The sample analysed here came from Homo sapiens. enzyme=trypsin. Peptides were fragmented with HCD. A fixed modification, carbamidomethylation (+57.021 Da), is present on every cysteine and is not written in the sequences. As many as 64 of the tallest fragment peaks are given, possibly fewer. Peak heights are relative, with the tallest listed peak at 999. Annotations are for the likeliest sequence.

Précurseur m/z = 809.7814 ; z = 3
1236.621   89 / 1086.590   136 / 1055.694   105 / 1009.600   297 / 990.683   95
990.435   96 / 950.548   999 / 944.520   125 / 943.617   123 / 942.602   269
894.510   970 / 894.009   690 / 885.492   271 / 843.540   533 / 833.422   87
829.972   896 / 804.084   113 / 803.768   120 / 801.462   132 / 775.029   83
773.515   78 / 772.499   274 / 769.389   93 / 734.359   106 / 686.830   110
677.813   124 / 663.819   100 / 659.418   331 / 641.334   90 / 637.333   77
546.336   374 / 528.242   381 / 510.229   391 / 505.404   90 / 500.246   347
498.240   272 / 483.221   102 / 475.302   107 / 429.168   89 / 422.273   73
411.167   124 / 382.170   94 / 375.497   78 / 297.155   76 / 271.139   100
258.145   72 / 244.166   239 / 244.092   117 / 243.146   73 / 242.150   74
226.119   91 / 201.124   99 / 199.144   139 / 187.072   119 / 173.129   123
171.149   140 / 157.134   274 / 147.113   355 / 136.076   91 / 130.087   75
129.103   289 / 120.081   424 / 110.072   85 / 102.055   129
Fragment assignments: 147.113: y1 | 475.302: y4 | 546.336: y5 | 659.418: y6 | 772.499: y7 | 843.540: y8 | 422.273: y8++ | 942.602: y9 | 1055.694: y10 | 801.462: y16++ | 829.972: y17++ | 894.009: y18++ | 950.548: y19++ | 429.168: b6 | 528.242: b7 | 641.334: b8 | 769.389: b9 | 129.103: y1-H2O | 130.087: y1-NH3 | 885.492: y18-NH3++ | 411.167: b6-H2O | 510.229: b7-H2O | 500.246: a7 | 803.768: prec-H2O+++ | 187.072: internal GE | 242.150: internal IQ | 244.092: internal GEG | 271.139: internal GGGV | 102.055: imm E | 894.510: y18++ isotope
Peptide candidates:
1. AGEGGGVIQGSASEATLVALLAARTK	0.99
Monoisotopic mass: 2426.3129 Da | Precursor mass error: +3.9 ppm | Bond coverage: 13 of 25 | Source protein: Aromatic-L-amino-acid decarboxylase (DDC, P20711) | Location: 137-162 | Taxon: Homo sapiens | Neutral mass: 2426.322 Da